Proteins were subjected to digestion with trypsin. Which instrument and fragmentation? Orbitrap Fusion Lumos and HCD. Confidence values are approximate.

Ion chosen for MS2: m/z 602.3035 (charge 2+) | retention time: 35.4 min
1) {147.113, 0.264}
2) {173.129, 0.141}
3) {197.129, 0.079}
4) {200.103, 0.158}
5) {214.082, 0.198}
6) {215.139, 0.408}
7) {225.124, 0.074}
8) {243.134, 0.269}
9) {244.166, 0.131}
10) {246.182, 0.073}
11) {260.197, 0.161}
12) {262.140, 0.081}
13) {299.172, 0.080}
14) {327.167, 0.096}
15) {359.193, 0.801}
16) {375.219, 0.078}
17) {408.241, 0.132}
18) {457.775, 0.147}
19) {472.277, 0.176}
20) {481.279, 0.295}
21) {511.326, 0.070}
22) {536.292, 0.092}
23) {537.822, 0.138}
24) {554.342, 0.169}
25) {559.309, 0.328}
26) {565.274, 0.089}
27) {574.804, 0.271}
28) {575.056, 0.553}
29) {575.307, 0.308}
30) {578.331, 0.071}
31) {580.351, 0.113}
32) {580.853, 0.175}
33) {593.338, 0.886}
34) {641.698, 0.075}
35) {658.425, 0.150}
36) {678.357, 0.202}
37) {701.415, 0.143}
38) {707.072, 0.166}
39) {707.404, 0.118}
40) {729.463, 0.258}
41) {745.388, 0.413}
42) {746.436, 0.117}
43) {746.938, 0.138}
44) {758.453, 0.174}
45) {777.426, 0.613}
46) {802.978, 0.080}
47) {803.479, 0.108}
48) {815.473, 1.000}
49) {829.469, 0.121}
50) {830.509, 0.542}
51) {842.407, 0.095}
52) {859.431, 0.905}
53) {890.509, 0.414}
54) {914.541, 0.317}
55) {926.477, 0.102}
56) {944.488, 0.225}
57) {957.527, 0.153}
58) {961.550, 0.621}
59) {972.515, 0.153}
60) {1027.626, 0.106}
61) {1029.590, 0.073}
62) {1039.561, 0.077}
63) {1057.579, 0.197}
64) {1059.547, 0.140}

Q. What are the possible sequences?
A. GSSINWSLPDK, 99%

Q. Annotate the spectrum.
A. 147.113: y1 | 214.082: b3-H2O | 262.140: y2 | 327.167: b4-H2O | 359.193: y3 | 472.277: y4 | 559.309: y5 | 565.274: y10-NH3²⁺ | 745.388: y6 | 842.407: y7-NH3 | 859.431: y7 | 972.515: y8 | 1059.547: y9
Probable second peptide in the scan: AQIHDLVLVGGSTRIPK [z=3] - 200.103: b2 | 244.166: y2 | 678.357: b6 | 758.453: y7 | 777.426: b7 | 815.473: y8 | 890.509: b8 | 914.541: y9 | 1027.626: y10